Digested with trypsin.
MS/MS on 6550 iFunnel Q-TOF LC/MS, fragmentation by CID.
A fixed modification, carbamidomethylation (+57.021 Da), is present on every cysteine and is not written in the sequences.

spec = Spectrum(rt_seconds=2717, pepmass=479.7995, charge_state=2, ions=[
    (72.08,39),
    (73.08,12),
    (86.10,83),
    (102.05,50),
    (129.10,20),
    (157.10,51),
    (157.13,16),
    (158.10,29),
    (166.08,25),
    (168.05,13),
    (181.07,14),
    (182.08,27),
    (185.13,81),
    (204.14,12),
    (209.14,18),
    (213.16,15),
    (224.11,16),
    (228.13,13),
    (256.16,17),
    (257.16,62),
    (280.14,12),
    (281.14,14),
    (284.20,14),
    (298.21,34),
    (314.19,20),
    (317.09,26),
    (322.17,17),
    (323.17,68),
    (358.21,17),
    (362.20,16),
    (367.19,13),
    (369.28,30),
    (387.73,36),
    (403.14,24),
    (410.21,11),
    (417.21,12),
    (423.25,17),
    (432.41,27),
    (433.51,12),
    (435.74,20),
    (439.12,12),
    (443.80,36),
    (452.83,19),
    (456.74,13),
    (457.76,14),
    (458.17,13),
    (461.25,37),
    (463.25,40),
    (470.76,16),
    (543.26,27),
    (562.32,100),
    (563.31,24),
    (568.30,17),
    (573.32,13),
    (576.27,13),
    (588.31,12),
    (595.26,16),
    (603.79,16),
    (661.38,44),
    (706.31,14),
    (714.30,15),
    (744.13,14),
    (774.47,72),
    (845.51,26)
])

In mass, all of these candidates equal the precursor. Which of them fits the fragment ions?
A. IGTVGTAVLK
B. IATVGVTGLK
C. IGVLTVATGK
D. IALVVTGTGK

It is D, IALVVTGTGK.

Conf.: 0.99
What each peak is:
72.08  imm(V)
86.10  imm(L/I)
157.13  a2
185.13  b2
204.14  y2
284.20  ALV internal
298.21  b3
362.20  y4
387.73  y8(2+)
423.25  y9(2+)
463.25  y5
562.32  y6
661.38  y7
774.47  y8
845.51  y9